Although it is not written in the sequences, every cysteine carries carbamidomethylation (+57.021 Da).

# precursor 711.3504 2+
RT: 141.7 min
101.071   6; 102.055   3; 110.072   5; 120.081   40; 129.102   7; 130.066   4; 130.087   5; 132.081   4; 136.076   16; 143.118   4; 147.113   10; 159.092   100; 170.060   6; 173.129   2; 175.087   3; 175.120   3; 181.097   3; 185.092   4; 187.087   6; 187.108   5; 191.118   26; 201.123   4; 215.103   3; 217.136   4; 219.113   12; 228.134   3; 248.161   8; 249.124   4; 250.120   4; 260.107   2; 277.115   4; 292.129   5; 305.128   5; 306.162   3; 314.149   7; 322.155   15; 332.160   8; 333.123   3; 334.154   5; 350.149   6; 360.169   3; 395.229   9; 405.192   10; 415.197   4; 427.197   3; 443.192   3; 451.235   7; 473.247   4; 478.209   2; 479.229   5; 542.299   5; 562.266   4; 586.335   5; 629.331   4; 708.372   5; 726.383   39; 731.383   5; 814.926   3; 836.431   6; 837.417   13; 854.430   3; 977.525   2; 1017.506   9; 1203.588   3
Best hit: AFWYQPSFFTK (prob. 99%)
Modified residues: none
Chemical formula: C73H92N14O16
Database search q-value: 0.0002
Protein: Pyr_redox_2 domain-containing protein (wah-1, Q9U229)
Species: Caenorhabditis elegans
Measured neutral mass: 1420.686 Da
Residues the ladder does not order: A1-F2, Y4-Q5
Labelled peaks: [(159.09, "W immonium"), (120.08, "F immonium"), (726.38, "y6"), (191.12, "a2"), (136.08, "Y immonium"), (322.16, "int WY-CO"), (837.42, "y7-NH3"), (219.11, "b2"), (147.11, "y1"), (405.19, "b3"), (395.23, "y3"), (1017.51, "y8"), (248.16, "y2"), (332.16, "int PSF"), (129.10, "y1-H2O"), (314.15, "int PSF-H2O"), (350.15, "int WY"), (101.07, "Q immonium"), (836.43, "y7-H2O"), (130.09, "y1-NH3"), (479.23, "int PSFF"), (292.13, "int YQ"), (542.30, "y4"), (334.15, "int FW"), (708.37, "y6-H2O"), (629.33, "y5"), (249.12, "int FT"), (185.09, "int PS"), (1203.59, "y9"), (306.16, "y5-H2O++"), (478.21, "int WYQ")]

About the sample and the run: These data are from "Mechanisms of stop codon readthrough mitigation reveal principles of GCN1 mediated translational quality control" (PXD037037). Organisms in this study: Caenorhabditis elegans and Homo sapiens. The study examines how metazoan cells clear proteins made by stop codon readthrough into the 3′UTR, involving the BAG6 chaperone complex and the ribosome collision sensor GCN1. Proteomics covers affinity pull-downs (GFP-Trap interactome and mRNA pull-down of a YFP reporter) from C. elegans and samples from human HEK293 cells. Protease for the digest: trypsin. MS/MS on Q Exactive HF, fragmentation by HCD.